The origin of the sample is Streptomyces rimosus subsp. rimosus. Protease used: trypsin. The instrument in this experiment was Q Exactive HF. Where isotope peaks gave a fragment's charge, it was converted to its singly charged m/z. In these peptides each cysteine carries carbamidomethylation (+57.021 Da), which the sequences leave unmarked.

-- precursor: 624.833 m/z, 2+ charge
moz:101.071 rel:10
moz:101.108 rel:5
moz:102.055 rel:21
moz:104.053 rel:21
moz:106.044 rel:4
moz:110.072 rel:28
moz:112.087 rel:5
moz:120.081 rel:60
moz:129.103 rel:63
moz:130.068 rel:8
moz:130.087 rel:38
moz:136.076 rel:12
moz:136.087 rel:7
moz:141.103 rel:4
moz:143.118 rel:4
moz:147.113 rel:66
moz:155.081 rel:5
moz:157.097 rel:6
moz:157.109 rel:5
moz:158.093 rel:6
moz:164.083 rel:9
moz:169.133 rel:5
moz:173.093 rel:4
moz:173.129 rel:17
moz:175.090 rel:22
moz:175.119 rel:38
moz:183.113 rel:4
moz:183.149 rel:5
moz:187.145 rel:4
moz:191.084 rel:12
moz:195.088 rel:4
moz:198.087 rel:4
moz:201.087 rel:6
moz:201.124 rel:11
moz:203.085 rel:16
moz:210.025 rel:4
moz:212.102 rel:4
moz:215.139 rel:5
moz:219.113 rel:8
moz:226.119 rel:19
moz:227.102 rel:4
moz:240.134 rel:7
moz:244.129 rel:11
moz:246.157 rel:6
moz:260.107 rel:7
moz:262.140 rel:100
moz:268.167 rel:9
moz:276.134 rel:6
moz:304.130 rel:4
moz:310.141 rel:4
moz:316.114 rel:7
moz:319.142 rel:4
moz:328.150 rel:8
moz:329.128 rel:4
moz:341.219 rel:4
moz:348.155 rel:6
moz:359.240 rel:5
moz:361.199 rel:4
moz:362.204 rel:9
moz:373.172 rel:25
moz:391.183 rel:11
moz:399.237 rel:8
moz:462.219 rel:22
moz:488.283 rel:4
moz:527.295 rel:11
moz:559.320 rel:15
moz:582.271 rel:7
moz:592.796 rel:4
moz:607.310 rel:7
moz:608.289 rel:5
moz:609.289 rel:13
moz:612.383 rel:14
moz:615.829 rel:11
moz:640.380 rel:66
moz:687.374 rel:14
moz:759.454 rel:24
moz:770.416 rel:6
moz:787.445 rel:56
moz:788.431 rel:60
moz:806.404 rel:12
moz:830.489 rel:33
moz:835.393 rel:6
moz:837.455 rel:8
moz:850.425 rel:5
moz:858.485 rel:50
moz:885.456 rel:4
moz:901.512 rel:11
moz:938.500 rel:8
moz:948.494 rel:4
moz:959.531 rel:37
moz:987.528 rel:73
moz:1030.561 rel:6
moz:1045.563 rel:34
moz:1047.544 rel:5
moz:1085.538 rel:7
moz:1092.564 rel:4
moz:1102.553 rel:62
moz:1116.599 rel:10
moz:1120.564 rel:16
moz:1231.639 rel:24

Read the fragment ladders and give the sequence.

The precursor appears at m/z 624.833 with charge 2+; its neutral mass is 1247.651 Da.

y ions: C-terminus first, starting mass water plus a proton (19.018):
y1 147.113: +128.095 = K
y2 262.140: +115.027 = D
y3 391.183: +129.043 = E
y4 462.219: +71.036 = A
y5 609.289: +147.070 = F
y ion 850.425: +241.136 = a gap (could be L/I + Q, in either order)
y ion 1092.564: +242.139 = a gap (could be E + L/I, or K + N, in either order)
From the last y ion up to MH+: 156.09 = R

Reading the b ions from the N-terminus, with a proton (1.007) as the start:
b ion 399.237: +398.230 = a stretch of undetermined residues
b ion 527.295: +128.058 = a gap (could be Q, or A + G, in either order)
b ion 640.380: +113.085 = L/I
b ion 787.445: +147.065 = F
b ion 858.485: +71.040 = A
b ion 987.528: +129.043 = E
b ion 1102.553: +115.025 = D
From the last b ion up to MH+ less water: 128.10 = K

From these steps alone: R[gap 242.139][gap 128.058]LFAEDK. I and L are not distinguished.

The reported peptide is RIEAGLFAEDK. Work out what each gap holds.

IE accounts for the 242.139 gap (calc. 242.127).
AG accounts for the 128.058 gap (calc. 128.059).
Whole peptide: calculated 1247.651 Da, measured 1247.651.

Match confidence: 99%
Peak identities: immonium K 101.108 | immonium E 102.055 | immonium R-NH3 112.087 | immonium F 120.081 | y1-H2O 129.103 | y1-NH3 130.087 | y1 147.113 | int EA-CO 173.093 | int EA 201.087 | int FA 219.113 | y2-H2O 244.129 | y2 262.140 | int AED 316.114 | int FAE 348.155 | y3-H2O 373.172 | y3 391.183 | b3 399.237 | y4 462.219 | b5 527.295 | y5 609.289 | a6 612.383 | parent-H2O^2 615.829 | b6 640.380 | a7 759.454 | b7-NH3 770.416 | b7 787.445 | a8 830.489 | y8 850.425 | b8 858.485 | a9 959.531 | b9 987.528 | b10-NH3 1085.538 | y10 1092.564 | b10 1102.553